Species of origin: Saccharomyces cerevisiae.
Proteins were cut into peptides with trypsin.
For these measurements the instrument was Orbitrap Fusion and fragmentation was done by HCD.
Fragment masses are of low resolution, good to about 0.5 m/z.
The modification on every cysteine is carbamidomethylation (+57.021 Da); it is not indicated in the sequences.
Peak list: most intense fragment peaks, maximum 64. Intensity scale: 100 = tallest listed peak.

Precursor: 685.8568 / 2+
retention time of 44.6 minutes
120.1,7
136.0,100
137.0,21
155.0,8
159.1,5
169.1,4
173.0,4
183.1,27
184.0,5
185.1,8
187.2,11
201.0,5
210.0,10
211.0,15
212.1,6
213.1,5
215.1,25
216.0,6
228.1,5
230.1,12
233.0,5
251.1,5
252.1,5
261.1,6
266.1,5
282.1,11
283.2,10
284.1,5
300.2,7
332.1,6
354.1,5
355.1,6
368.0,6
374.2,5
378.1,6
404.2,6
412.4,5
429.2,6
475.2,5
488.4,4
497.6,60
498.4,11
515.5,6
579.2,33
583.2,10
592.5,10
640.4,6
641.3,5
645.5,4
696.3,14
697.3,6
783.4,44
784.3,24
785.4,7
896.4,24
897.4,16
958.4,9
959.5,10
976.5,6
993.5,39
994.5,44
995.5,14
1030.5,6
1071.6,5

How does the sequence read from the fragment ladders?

Precursor m/z = 685.8568, charge = 2+, neutral mass = 1369.699 Da.

y ladder from the C-terminus, baseline water + proton = 19.018:
y(n) 155.0: +136.0 = a stretch that the mass alone does not identify
y(n) 283.2: +128.2 = K/Q
y(n) 354.1: +70.9 = A
y(n) 583.2: +229.1 = a gap, perhaps D + N, or K/Q + T
y(n) 696.3: +113.1 = L/I
y(n) 783.4: +87.1 = S
y(n) 896.4: +113.0 = L/I
y(n) 993.5: +97.1 = P
Between the last y ion and the whole peptide (MH+): 377.2 = a stretch that the mass alone does not identify

Stepping through the b ions from the N-terminus, beginning from a proton (1.007):
b2 215.1: +214.1 = a gap, perhaps D + V, or L/I + T
b3 378.1: +163.0 = Y
b4 475.2: +97.1 = P

From these steps alone: {214.1}YPLSL{229.1}A(K/Q){136.0}. L stands for leucine or isoleucine, which have the same mass.

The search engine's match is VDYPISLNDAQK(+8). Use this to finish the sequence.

VD accounts for the 214.1 gap (calc. 214.095).
ND accounts for the 229.1 gap (calc. 229.070).
K(+8) accounts for the 136.0 gap (calc. 136.109).
The whole peptide comes to 1369.697 Da, against 1369.699 measured.

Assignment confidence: 99%
Annotated peaks:
y1: 155.0
y2: 283.2
y3: 354.1
y5: 583.2
y6: 696.3
y7: 783.4
y8: 896.4
y9: 993.5
y9++: 497.6
y10++: 579.2
b2: 215.1
b3: 378.1
b4: 475.2
y2-NH3: 266.1
y9-NH3: 976.5
b10-NH3: 1071.6
a2: 187.2
immonium Y: 136.0
y6 isotope: 697.3
y7 isotope: 784.3
y8 isotope: 897.4